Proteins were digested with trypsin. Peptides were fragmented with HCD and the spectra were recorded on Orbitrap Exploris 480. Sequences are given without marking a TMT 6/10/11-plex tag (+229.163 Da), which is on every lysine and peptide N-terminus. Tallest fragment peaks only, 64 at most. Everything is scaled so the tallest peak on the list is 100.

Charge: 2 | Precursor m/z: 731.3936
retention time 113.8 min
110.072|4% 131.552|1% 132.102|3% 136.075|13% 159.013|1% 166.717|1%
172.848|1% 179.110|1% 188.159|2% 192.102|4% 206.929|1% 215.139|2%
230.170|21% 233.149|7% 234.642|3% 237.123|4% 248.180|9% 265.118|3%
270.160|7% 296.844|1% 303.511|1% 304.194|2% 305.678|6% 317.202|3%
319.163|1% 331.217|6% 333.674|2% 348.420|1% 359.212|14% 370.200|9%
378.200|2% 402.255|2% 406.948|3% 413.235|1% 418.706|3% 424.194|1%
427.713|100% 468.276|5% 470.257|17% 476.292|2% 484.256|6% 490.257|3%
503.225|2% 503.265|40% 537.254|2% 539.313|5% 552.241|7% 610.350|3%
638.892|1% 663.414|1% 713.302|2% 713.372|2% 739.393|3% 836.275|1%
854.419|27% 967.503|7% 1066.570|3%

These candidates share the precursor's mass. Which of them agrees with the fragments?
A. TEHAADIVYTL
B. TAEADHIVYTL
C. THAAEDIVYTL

C.

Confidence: 0.99
Assignments: 110.072 Imm-H | 132.102 y1 | 136.075 Imm-Y | 215.139 y2-H2O | 230.170 tag ion | 233.149 y2 | 237.123 int YT-CO | 265.118 int YT | 331.217 b1 | 370.200 b5++ | 378.200 y3-H2O | 418.706 b6-H2O++ | 427.713 b6++ | 468.276 b2 | 484.256 b7++ | 539.313 b3 | 610.350 b4 | 739.393 b5 | 854.419 b6 | 967.503 b7 | 1066.570 b8